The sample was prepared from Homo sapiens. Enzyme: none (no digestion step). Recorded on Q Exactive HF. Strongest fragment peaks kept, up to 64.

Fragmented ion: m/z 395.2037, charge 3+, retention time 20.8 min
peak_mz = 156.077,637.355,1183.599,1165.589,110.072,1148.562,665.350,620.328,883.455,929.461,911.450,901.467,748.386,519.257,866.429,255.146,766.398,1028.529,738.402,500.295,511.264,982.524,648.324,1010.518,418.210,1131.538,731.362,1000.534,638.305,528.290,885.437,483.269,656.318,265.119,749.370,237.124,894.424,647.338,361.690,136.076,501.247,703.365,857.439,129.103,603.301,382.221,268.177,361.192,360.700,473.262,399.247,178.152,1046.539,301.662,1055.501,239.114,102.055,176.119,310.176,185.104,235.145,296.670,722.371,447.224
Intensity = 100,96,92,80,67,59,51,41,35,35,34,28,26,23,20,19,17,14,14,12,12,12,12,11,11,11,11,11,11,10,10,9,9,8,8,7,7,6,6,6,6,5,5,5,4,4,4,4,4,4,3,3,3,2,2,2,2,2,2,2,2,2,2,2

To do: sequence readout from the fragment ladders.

The precursor sits at m/z 395.2037 with charge 3+, so the neutral mass is 1182.589 Da.

y fragments, read from the C-terminus, starting with one water and one proton (19.018):
y1 156.077: +137.059 = H
y2 255.146: +99.069 = V
y3 418.210: +163.064 = Y
y4 519.257: +101.047 = T
y5 656.318: +137.061 = H
y? 1055.501: +399.183 = an unread stretch
Beyond the last y ion, up to the whole peptide (MH+): 128.10 = K

b ladder as read from the N-terminus, with a proton (1.007) as the base:
b? 399.247: +398.240 = an unread stretch
b? 528.290: +129.043 = E
b? 665.350: +137.060 = H
b? 766.398: +101.048 = T
b? 929.461: +163.063 = Y
b? 1028.529: +99.068 = V
MH+ minus water minus the last b ion: 137.06 = H

b 399.247 plus y 1055.501 differs from the neutral mass plus two protons by 270.14 = a gap that fits N + R (order open)

So far the sequence reads K<270.14>EHTYVH, with masses in place of the unread parts.

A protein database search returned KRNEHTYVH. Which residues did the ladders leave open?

RN accounts for the 270.14 gap (calc. 270.144).
The whole peptide comes to 1182.589 Da, against 1182.589 measured.

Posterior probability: 0.99
Explained peaks:
| m/z | ion |
|---|---|
| 102.055 | immonium E |
| 110.072 | immonium H |
| 136.076 | immonium Y |
| 156.077 | y1 |
| 237.124 | internal TY-CO |
| 239.114 | internal HT |
| 255.146 | y2 |
| 265.119 | internal TY |
| 268.177 | b2-NH3 |
| 382.221 | b3-NH3 |
| 399.247 | b3 |
| 418.210 | y3 |
| 500.295 | a4 |
| 501.247 | y4-H2O |
| 511.264 | b4-NH3 |
| 519.257 | y4 |
| 528.290 | b4 |
| 637.355 | a5 |
| 638.305 | y5-H2O |
| 647.338 | b5-H2O |
| 648.324 | b5-NH3 |
| 656.318 | y5 |
| 665.350 | b5 |
| 738.402 | a6 |
| 748.386 | b6-H2O |
| 749.370 | b6-NH3 |
| 766.398 | b6 |
| 901.467 | a7 |
| 911.450 | b7-H2O |
| 929.461 | b7 |
| 1000.534 | a8 |
| 1010.518 | b8-H2O |
| 1028.529 | b8 |
| 1055.501 | y8 |
| 1183.599 | precursor |